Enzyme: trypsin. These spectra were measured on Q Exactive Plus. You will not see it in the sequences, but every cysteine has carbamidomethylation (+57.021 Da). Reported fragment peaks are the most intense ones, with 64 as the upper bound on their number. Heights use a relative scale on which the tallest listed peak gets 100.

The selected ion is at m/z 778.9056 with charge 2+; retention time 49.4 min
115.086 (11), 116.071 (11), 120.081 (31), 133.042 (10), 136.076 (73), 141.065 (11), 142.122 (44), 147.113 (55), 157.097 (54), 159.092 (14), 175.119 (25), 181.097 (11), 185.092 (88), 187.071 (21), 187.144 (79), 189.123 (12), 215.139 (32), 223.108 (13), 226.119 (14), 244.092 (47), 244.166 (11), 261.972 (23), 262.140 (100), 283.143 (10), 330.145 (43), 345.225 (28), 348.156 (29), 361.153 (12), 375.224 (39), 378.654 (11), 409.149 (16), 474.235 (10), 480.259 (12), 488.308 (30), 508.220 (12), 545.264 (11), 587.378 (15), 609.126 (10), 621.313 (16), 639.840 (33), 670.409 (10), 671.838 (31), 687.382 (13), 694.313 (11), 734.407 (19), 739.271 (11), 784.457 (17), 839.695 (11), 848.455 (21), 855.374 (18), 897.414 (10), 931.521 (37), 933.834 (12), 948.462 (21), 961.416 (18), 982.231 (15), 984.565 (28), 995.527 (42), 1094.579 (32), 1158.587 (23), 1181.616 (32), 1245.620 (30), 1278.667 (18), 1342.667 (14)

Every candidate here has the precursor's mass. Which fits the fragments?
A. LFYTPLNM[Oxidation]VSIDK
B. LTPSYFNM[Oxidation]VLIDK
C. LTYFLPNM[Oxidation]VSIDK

B

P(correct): 99%
Annotation: 147.113 = y1, 262.140 = y2, 375.224 = y3, 488.308 = y4, 587.378 = y5, 734.407 = y6, 848.455 = y7, 995.527 = y8, 1158.587 = y9, 1245.620 = y10, 1342.667 = y11, 671.838 = y11^2+, 215.139 = b2, 670.409 = y6-64, 784.457 = y7-64, 931.521 = y8-64, 1181.616 = y10-64, 1278.667 = y11-64, 639.840 = y11-64^2+, 187.144 = a2, 157.097 = PS-28 internal, 185.092 = PS internal, 330.145 = PSY-18 internal, 348.156 = PSY internal, 361.153 = NM[Oxidation]V internal, 474.235 = NM[Oxidation]VL internal, 508.220 = FNM[Oxidation]V internal, 120.081 = imm F, 136.076 = imm Y